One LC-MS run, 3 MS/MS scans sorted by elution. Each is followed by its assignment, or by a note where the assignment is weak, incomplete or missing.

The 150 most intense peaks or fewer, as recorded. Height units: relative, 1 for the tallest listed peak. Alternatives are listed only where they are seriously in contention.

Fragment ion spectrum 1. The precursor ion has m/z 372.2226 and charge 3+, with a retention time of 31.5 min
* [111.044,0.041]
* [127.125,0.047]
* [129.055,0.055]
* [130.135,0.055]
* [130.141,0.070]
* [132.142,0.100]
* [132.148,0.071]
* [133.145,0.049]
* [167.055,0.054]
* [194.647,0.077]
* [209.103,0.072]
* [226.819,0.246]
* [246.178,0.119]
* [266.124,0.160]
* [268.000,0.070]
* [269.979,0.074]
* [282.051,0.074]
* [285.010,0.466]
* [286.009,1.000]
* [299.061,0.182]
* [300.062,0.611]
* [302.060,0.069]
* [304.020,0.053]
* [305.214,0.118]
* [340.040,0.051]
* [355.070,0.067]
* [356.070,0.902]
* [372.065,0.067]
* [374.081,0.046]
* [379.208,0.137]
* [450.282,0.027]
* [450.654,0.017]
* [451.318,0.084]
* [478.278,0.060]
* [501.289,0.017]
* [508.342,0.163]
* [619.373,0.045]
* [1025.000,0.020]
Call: AHGIVEGK(+304.21)
Certainty: highly likely
Backbone bonds with an ion: 6 of 7; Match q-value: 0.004; Protein match: Cell shape-determining protein MreC (mreC, Q6MKE1)
Identified fragments: 508.342 y2, 266.124 b3, 379.208 b4, 305.214 tag ion, 132.142 tag reporter, 451.318 y1, 209.103 b2, 132.148 tag reporter, 130.141 tag reporter, 478.278 b5, 130.135 tag reporter, 133.145 tag reporter, 127.125 tag reporter, 619.373 y3-H2O, 450.282 a5

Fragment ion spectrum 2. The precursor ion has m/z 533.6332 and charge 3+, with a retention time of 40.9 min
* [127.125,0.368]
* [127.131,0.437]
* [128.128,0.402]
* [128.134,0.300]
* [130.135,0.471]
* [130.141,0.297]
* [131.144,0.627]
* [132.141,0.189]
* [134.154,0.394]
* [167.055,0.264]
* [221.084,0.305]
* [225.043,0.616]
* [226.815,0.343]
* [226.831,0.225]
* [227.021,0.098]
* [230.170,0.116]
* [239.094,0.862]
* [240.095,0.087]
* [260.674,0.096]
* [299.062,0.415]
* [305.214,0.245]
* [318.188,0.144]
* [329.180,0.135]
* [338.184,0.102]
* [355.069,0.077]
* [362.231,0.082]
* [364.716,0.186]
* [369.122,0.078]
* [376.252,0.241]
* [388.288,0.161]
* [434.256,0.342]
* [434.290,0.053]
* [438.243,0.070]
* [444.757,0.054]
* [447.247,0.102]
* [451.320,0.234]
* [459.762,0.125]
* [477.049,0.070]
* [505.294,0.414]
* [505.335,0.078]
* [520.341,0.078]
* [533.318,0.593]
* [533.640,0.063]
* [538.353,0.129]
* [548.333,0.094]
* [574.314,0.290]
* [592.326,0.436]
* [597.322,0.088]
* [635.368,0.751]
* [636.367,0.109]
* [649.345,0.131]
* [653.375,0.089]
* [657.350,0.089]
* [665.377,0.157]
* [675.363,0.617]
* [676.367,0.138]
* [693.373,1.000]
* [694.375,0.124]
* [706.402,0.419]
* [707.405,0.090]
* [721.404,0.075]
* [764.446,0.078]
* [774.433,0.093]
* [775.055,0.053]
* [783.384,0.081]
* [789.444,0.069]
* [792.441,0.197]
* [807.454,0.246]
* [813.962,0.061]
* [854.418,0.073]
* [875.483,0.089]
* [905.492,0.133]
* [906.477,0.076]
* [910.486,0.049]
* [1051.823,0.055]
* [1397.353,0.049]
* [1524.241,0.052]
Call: not identified

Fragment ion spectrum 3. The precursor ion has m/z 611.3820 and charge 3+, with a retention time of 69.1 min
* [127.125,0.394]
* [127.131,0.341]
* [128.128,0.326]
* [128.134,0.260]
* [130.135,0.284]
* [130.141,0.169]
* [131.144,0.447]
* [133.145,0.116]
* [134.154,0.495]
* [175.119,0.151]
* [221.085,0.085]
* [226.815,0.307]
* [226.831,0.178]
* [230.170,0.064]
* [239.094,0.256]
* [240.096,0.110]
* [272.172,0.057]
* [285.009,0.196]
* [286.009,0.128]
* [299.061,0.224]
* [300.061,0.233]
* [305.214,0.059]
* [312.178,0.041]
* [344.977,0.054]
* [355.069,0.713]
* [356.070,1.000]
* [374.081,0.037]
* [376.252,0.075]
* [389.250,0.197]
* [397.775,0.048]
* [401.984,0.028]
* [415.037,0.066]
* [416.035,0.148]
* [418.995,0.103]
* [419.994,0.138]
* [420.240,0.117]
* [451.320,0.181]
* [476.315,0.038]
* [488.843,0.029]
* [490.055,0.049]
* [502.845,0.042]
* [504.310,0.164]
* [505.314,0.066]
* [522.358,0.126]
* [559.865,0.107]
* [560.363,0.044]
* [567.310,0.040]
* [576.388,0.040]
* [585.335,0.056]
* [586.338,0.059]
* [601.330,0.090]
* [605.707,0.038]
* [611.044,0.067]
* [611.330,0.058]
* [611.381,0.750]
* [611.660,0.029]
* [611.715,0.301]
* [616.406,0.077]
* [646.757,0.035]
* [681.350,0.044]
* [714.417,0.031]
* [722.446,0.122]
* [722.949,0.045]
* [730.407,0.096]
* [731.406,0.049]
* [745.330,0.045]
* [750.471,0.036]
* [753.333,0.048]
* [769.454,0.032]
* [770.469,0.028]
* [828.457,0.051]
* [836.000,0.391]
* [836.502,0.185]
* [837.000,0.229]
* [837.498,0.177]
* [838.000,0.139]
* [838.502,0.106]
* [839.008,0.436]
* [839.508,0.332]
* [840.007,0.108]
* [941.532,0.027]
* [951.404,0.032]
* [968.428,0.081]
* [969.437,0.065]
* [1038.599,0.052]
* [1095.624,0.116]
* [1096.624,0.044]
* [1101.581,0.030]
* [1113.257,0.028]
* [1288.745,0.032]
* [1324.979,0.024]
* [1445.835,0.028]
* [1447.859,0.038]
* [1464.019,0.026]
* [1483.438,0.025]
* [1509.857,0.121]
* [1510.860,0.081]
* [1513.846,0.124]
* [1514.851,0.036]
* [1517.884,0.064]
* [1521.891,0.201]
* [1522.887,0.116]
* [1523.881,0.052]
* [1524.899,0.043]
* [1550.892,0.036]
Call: (+304.21)-K(+304.21)GPLNLPN(+0.98)LTR
Certainty: highly likely
Backbone bonds with an ion: 8 of 10; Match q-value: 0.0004
Identified fragments: 611.381 prec^3+, 134.154 tag reporter, 131.144 tag reporter, 127.125 tag reporter, 127.131 tag reporter, 128.128 tag reporter, 611.715 prec^3+ M+1, 130.135 tag reporter, 128.134 tag reporter, 389.250 y3, 130.141 tag reporter, 175.119 y1, 722.446 b8^2+, 1095.624 y10, 133.145 tag reporter, 559.865 b5^2+, 601.330 y5, 616.406 b6^2+, 305.214 tag ion, 1038.599 y9, 828.457 y7, 397.775 b2^2+, 722.949 b8^2+ M+1, 560.363 b5^2+ M+1, 1096.624 y10 M+1, 502.845 b4^2+, 605.707 prec-NH3^3+, 714.417 y6, 770.469 b9-NH3^2+, 941.532 y8

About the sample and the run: The digest was prepared with trypsin. The peptides were measured on Orbitrap Fusion Lumos.